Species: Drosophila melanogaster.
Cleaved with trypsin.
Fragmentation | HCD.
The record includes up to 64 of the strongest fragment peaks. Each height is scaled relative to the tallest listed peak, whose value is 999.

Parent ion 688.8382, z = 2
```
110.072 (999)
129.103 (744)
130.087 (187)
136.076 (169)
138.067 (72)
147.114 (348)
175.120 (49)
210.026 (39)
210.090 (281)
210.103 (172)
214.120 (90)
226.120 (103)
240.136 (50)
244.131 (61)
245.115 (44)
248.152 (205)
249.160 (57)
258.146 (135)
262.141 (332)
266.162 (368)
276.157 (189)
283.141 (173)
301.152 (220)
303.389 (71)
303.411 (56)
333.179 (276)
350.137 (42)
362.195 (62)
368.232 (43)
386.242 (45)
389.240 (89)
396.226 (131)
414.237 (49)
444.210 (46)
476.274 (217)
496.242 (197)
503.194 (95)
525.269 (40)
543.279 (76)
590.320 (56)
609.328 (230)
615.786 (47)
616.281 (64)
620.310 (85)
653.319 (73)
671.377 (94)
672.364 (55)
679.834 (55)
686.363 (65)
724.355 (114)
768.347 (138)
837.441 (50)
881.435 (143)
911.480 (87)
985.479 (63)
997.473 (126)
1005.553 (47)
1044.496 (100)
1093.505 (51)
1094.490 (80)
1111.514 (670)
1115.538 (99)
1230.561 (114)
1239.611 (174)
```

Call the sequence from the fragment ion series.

The 2+ precursor at m/z 688.8382 corresponds to a neutral mass of 1375.662 Da.

y series, read from the C-terminus, beginning at water plus a proton (19.018):
y1 147.114: +128.096 = K
y2 262.141: +115.027 = D
y3 333.179: +71.038 = A
y4 496.242: +163.063 = Y
y5 609.328: +113.086 = L/I
y6 724.355: +115.027 = D
y7 837.441: +113.086 = L/I
y8 997.473: +160.032 = C(+57.02)
y9 1111.514: +114.041 = N
y10 1239.611: +128.097 = K
Gap between the last y ion and the whole peptide (MH+): 137.06 = H

The b-ion series, read from the N-terminus, with a start of 1.007 (one proton):
b2 266.162: +265.155 = a gap, perhaps H + K
b(n) 653.319: +387.157 = unidentified residues
b(n) 768.347: +115.028 = D
b(n) 881.435: +113.088 = L/I
b(n) 1044.496: +163.061 = Y
b(n) 1115.538: +71.042 = A
b(n) 1230.561: +115.023 = D
Between the last b ion and the whole peptide (MH+ - H2O): 128.10 = K

The matching sequence is HKNC(cam)LDLYADK, which has a calculated mass of 1375.655 Da. Note that the steps do not separate L from I.

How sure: very strong
Interpreted peaks: 147.114 y1; 262.141 y2; 333.179 y3; 496.242 y4; 609.328 y5; 724.355 y6; 837.441 y7; 997.473 y8; 1111.514 y9; 1239.611 y10; 620.310 y10^2; 266.162 b2; 653.319 b5; 768.347 b6; 881.435 b7; 1044.496 b8; 1115.538 b9; 1230.561 b10; 615.786 b10^2; 129.103 y1-18; 130.087 y1-17; 244.131 y2-18; 245.115 y2-17; 1093.505 y9-18; 1094.490 y9-17; 248.152 b2-18; 362.195 b3-18; 679.834 parent-18^2; 350.137 int(YAD); 503.194 int(NC(cam)LD); 110.072 Imm-H; 136.076 Imm-Y